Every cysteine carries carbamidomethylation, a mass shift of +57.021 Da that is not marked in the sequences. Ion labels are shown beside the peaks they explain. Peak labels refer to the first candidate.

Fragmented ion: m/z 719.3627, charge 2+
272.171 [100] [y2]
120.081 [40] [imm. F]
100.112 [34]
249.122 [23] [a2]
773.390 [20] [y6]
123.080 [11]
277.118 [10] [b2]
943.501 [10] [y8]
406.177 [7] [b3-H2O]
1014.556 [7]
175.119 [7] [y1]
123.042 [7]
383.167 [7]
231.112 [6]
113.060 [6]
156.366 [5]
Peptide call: EFFAGLWSLDPR - 99%
Error: +1.4 ppm
Protein's organism: Chlamydomonas reinhardtii

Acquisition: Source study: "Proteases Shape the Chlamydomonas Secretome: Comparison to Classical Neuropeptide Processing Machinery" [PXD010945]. The sample originates from Chlamydomonas reinhardtii. Sample conditions: material: soluble secretome of mating gametes; extract: SDS-PAGE gel slice, tryptic digest. Peptides were generated by digestion with trypsin. Measured on Orbitrap Fusion.